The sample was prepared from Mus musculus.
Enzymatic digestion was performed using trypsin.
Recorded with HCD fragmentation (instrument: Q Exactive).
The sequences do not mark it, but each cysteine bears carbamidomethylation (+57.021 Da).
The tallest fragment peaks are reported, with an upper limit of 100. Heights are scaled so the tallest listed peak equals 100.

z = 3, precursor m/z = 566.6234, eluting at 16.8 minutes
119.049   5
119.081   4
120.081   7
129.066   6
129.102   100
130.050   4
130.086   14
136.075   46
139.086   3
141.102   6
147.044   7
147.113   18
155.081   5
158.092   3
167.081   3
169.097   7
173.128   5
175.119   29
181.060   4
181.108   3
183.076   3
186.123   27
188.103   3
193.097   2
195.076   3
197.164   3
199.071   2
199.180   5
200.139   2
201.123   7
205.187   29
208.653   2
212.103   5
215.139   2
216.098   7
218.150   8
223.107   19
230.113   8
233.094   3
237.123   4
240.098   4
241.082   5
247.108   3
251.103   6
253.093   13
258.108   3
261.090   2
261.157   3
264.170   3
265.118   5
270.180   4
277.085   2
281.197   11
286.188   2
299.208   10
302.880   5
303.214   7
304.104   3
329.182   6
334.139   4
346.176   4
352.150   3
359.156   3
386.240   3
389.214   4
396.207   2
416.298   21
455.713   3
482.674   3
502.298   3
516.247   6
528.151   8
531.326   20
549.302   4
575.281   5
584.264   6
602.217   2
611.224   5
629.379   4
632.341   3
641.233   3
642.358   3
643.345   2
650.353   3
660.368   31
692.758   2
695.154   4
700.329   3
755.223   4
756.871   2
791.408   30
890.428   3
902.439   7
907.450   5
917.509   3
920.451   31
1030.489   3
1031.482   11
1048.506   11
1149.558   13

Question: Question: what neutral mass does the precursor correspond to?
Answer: Result 1696.848 Da; calc: (m/z − 1.00728) × 3.

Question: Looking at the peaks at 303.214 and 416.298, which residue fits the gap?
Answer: Here the gap is 113.084, a match for leucine or isoleucine (L/I) with its residue mass of 113.084.

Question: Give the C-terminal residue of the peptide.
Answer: Arginine, i.e. R.

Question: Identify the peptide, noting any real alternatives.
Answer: GKLSYTQQ(+0.98)MEDLKR
How sure: 0.98
Other contenders: none close

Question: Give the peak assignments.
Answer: 175.119 y1 | 303.214 y2 | 416.298 y3 | 208.653 y3++ | 531.326 y4 | 660.368 y5 | 791.408 y6 | 396.207 y6++ | 920.451 y7 | 1048.506 y8 | 1149.558 y9 | 575.281 y9++ | 700.329 y11++ | 756.871 y12++ | 186.123 b2 | 299.208 b3 | 386.240 b4 | 549.302 b5 | 650.353 b6 | 907.450 b8 | 158.092 y1-NH3 | 286.188 y2-NH3 | 200.139 y3-NH3++ | 642.358 y5-H2O | 643.345 y5-NH3 | 902.439 y7-H2O | 1031.482 y8-NH3 | 516.247 y8-NH3++ | 169.097 b2-NH3 | 281.197 b3-H2O | 141.102 b3-H2O++ | 632.341 b6-H2O | 890.428 b8-NH3 | 173.128 int(LS-CO) | 201.123 int(LS) | 212.103 int(TQ-H2O) | 223.107 int(SY-CO) | 230.113 int(TQ) | 233.094 int(Q(+0.98)M-CO) | 237.123 int(YT-CO) | 247.108 int(YT-H2O) | 251.103 int(SY) | 258.108 int(QQ(+0.98)) | 261.090 int(Q(+0.98)M) | 265.118 int(YT) | 334.139 int(SYT-H2O) | 352.150 int(SYT) | 359.156 int(TQQ(+0.98)) | 136.075 Y immonium

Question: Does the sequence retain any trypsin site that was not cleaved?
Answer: 2 altogether: after K2 and K13.

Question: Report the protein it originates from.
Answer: Myosin-6 (Myh6, Q02566), residues 1306 to 1319.

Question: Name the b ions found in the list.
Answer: b2, b3, b4, b5, b6 and b8.